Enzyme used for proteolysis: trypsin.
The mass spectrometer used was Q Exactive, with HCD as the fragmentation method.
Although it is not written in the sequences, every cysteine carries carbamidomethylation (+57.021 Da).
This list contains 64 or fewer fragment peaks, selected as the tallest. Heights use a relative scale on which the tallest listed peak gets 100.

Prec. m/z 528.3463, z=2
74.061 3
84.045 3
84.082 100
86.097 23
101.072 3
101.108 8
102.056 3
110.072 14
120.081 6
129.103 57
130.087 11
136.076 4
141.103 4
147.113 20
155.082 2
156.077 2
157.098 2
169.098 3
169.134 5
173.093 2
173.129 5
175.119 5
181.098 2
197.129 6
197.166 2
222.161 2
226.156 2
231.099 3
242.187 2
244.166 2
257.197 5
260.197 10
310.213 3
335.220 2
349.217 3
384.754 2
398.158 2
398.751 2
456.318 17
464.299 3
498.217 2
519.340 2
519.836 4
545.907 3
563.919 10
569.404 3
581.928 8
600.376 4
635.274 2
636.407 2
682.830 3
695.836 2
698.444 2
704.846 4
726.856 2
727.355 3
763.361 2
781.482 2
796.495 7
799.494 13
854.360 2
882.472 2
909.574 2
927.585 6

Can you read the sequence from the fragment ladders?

In neutral form, the 2+ precursor at m/z 528.3463 has a mass of 1054.678 Da.

y ions, from the C-terminus, starting at water plus a proton (19.018):
y1 147.113: +128.095 = K
y2 260.197: +113.084 = L/I
y4 456.318: +196.121 = maybe P + V; order not shown
y5 569.404: +113.086 = L/I
y6 698.444: +129.040 = E
y7 799.494: +101.050 = T
y8 927.585: +128.091 = K
Subtract the last y ion from the whole peptide (MH+): 128.10 = K

b ladder as read from the N-terminus, with a proton (1.007) as the base:
b2 257.197: +256.190 = maybe K + K
b 600.376: +343.179 = residues left unassigned
b 796.495: +196.119 = maybe P + V; order not shown
b 909.574: +113.079 = L/I
Step from the final b ion to the whole peptide (MH+ - H2O): 128.10 = K

What the steps support is KKTEL(196.119 Da)LK; they leave the rest open. Leu and Ile weigh the same, so both are written L.

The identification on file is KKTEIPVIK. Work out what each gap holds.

196.119 = PV (calculated 196.121)
Peptide mass: 1054.675 Da (calculated).

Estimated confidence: 0.99
Matched peaks: imm(T) (74.06), imm(E-H2O) (84.05), imm(K-NH3) (84.08), imm(L/I) (86.10), a1 (101.11), imm(E) (102.06), y1-H2O (129.10), y1-NH3 (130.09), y1 (147.11), y2-H2O (242.19), b2 (257.20), y2 (260.20), IPV internal (310.21), b6++ (349.22), b7++ (398.75), y4 (456.32), y8++ (464.30), parent-H2O++ (519.34), parent-NH3++ (519.84), y5 (569.40), b5 (600.38), y6 (698.44), y7-H2O (781.48), b7 (796.50), y7 (799.49), b8 (909.57), y8 (927.59)